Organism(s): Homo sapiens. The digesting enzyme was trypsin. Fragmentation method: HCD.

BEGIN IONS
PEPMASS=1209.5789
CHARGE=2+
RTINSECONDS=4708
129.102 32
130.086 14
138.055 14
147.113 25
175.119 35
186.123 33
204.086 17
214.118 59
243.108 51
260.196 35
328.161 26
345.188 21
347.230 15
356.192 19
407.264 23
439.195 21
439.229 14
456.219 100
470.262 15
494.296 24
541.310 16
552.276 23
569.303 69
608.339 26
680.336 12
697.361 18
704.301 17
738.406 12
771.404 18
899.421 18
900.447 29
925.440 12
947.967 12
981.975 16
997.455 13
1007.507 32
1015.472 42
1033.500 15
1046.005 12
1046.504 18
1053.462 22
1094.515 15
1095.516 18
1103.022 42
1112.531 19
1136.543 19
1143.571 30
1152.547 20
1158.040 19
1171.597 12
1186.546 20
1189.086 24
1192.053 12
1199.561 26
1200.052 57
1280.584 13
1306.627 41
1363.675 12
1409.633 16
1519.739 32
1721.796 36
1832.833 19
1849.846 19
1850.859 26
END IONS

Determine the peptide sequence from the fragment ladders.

The 2+ precursor ion, m/z 1209.5789, has neutral mass 2417.143 Da.

y series, read from the C-terminus, starting from water plus a proton (19.018):
y1 147.113: +128.095 = K
y2 260.196: +113.083 = L/I
y3 407.264: +147.068 = F
y4 494.296: +87.032 = S
y5 608.339: +114.043 = N
y6 771.404: +163.065 = Y
y7 900.447: +129.043 = E
y8 1015.472: +115.025 = D
y9 1143.571: +128.099 = K
y10 1306.627: +163.056 = Y
y12 1519.739: +213.112 = a gap that fits G + R, or N + V (order open)
y14 1721.796: +202.057 = a gap that fits D + S (order open)
y15 1849.846: +128.050 = Q
Going from the last y ion to the whole peptide (MH+): 568.30 = a gap that this step does not resolve

b series (read from the N-terminus; start 1.007, a proton):
b2 214.118: +213.111 = a gap that fits G + R, or N + V (order open)
b3 328.161: +114.043 = N
b4 456.219: +128.058 = Q
b5 569.303: +113.084 = L/I
b6 697.361: +128.058 = Q
b8 899.421: +202.060 = a gap that fits A + M, or D + S (order open)
b10 1112.531: +213.110 = a gap that fits G + R, or N + V (order open)

Result: [213.111]NQLQ[202.060][213.110]YKDEYNSFLK, incomplete where a mass is shown. Read L as L or I.

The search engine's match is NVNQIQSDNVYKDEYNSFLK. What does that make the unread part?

The gap of 213.111 is NV, calculated 213.111.
The gap of 202.060 is SD, calculated 202.059.
The gap of 213.110 is NV, calculated 213.111.
Calculated mass 2417.150 Da; observed 2417.143 Da.

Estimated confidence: almost certain, 99%
Fragment annotation:
ion	m/z
y1-H2O	129.10
y1-NH3	130.09
y1	147.11
a2	186.12
b2	214.12
internal NQ	243.11
y2	260.20
b3	328.16
internal NQI	356.19
y3	407.26
b4-NH3	439.20
b4	456.22
y4	494.30
a5	541.31
b5-NH3	552.28
b5	569.30
y5	608.34
b6-NH3	680.34
b6	697.36
y6	771.40
b8	899.42
y7	900.45
y15++	925.44
y16++	981.98
y8-H2O	997.46
y8	1015.47
y17++	1046.01
y17++ isotope	1046.50
b10-H2O	1094.52
b10-H2O isotope	1095.52
y18++	1103.02
b10	1112.53
y9	1143.57
y10	1306.63
y12	1519.74
y14	1721.80
y15-NH3	1832.83
y15	1849.85
y15 isotope	1850.86